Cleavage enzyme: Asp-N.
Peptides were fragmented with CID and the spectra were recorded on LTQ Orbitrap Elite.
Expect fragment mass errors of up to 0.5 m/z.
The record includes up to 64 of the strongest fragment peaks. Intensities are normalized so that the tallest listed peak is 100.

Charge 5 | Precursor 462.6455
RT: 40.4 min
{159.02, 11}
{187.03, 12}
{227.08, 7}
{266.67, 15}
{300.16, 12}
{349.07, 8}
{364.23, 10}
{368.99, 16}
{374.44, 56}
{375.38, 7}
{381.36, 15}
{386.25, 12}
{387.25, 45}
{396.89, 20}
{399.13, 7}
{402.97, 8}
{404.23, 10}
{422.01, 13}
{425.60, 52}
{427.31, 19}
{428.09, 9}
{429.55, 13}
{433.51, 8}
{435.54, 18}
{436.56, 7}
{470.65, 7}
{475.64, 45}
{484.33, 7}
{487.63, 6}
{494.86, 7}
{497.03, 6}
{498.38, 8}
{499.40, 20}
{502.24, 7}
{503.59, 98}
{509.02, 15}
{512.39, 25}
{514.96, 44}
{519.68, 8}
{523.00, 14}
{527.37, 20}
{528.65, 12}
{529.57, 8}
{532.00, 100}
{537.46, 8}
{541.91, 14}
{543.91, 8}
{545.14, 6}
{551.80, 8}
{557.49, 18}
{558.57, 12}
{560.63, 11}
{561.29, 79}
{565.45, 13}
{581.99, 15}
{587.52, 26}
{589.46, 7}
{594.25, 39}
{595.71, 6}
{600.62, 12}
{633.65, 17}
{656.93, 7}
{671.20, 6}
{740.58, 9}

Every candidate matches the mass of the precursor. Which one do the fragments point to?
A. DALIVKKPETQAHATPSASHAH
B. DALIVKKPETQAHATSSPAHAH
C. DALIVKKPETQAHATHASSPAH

Which one? B, DALIVKKPETQAHATSSPAHAH. The b and y ion matches total 10 for A, 13 for B and 11 for C.

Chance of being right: 99%
Annotated peaks: y_2 +AH 227.08 | y_3 +H 364.23 | y_11++ 543.91 | y_15+++ 514.96 | y_16+++ +K 557.49 | b_2 +DA 187.03 | b_3 +L 300.16 | b_5 +IV 512.39